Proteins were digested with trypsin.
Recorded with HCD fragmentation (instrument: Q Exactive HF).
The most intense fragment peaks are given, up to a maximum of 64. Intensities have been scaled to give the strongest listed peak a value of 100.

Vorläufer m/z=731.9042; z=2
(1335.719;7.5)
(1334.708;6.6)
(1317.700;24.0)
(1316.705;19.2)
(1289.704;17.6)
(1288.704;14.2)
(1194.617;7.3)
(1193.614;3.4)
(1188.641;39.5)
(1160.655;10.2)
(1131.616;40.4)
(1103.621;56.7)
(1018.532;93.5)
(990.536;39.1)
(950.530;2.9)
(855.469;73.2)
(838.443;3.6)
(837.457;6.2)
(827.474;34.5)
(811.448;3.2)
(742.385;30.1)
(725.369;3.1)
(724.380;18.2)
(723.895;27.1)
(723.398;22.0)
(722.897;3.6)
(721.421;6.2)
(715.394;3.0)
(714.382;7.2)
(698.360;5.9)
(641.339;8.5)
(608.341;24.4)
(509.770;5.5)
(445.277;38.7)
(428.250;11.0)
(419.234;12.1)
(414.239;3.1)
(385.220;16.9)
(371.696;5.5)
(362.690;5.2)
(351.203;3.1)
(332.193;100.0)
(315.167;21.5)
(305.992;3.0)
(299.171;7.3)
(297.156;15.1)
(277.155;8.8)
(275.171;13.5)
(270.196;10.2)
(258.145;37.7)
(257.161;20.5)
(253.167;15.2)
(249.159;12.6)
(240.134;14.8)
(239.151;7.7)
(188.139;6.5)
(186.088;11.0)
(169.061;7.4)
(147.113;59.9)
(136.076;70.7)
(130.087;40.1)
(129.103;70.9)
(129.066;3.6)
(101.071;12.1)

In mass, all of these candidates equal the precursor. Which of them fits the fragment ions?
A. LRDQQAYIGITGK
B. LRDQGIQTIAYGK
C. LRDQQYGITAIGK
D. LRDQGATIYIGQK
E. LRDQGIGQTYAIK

Best fit: D

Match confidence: 0.99
Matched peaks:
147.113: y1
275.171: y2
332.193: y3
445.277: y4
608.341: y5
721.421: y6
950.530: y9
1193.614: y11
270.196: b2
385.220: b3
641.339: b6
742.385: b7
371.696: b7++
855.469: b8
1018.532: b9
509.770: b9++
1131.616: b10
1188.641: b11
1316.705: b12
129.103: y1-H2O
130.087: y1-NH3
257.161: y2-H2O
258.145: y2-NH3
315.167: y3-NH3
428.250: y4-NH3
253.167: b2-NH3
724.380: b7-H2O
362.690: b7-H2O++
837.457: b8-H2O
838.443: b8-NH3
419.234: b8-H2O++
827.474: a8
990.536: a9
1103.621: a10
1288.704: a12
722.897: precursor-H2O++
723.398: precursor-NH3++
129.066: int(GA)
186.088: int(QG)
249.159: int(IY-CO)
277.155: int(IY)
299.171: int(IGQ)
101.071: Imm-Q
136.076: Imm-Y
723.895: precursor-NH3++ iso1
1289.704: a12 iso1
1317.700: b12 iso1